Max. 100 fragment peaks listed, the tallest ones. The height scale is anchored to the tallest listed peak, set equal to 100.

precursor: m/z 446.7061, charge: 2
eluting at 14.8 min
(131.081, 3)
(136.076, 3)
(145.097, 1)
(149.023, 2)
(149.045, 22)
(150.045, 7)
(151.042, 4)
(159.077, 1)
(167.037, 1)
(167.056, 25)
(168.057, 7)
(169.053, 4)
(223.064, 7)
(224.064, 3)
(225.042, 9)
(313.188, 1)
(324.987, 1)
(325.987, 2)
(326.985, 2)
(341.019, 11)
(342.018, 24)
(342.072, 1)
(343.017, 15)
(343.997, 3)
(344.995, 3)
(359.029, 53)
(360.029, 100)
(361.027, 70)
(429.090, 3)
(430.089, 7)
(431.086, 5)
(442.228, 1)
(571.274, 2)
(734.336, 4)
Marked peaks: 313.19 is y(2)+ +QR(+10.01), 442.23 is y(3)+ +E, 571.27 is y(4)+ +E, 734.34 is y(5)+ +Y, 159.08 is b(2)+ +SA, 131.08 is a(2)+, 136.08 is Imm-Y
Possible sequences: {"SAYEEQR(+10.01)": "moderate, 65%", "anything else": "very low, 35%"}

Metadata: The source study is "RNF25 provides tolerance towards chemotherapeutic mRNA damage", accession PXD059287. Taxon: Homo sapiens. Sample details: strain: HAP1; material: cells; dose: 5 µM; time: 4 hours; extract: diGly (ubiquitin remnant) peptide enrichment. Digestion was done with trypsin. MS instrument: Q Exactive Plus | fragmentation: HCD.